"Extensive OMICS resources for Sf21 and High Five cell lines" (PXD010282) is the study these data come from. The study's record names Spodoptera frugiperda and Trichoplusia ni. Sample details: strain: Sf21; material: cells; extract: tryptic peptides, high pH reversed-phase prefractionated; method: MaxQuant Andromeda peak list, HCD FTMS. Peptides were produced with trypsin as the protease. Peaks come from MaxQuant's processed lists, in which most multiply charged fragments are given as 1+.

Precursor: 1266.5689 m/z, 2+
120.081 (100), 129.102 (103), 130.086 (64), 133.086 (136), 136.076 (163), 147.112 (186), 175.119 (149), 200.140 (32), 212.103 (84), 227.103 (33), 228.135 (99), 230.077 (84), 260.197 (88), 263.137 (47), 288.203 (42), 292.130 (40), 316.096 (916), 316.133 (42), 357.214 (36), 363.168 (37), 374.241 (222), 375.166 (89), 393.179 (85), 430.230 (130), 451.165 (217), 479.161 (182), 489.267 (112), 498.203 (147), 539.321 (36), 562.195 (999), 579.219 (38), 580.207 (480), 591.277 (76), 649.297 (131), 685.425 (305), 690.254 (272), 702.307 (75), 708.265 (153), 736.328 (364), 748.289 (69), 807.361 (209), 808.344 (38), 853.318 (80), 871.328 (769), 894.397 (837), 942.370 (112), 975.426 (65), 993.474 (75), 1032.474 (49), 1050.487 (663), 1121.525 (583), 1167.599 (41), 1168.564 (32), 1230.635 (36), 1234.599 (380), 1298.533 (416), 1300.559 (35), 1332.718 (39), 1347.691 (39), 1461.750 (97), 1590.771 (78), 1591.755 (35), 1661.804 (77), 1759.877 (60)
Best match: [Gln->pyro-Glu]-QGM[Oxidation]YTQYAENLLAGVSASC[Carbamidomethyl]DNIK (prob. 0.99)
Mass error: -3.0 ppm; Explained intensity: 83%; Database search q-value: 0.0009
Ions assigned:
ion	m/z
y1-H2O	129.102
y1-NH3	130.086
imm Y	136.076
y1	147.112
NL-CO internal	200.140
NL internal	228.135
DN internal	230.077
y2	260.197
QY internal	292.130
b3	316.096
y3-NH3	357.214
QYA internal	363.168
y3	374.241
YTQ-H2O internal	375.166
YTQ internal	393.179
a4	451.165
b4	479.161
y4	489.267
b5-H2O	562.195
b5	580.207
y5	649.297
b6-H2O	690.254
b6	708.265
y6	736.328
y7	807.361
b7-H2O	853.318
b7	871.328
y8	894.397
b8	942.370
y9	993.474
y10-H2O	1032.474
y10	1050.487
y11	1121.525
y12	1234.599
b11	1298.533
y13	1347.691
y15	1590.771
y16	1661.804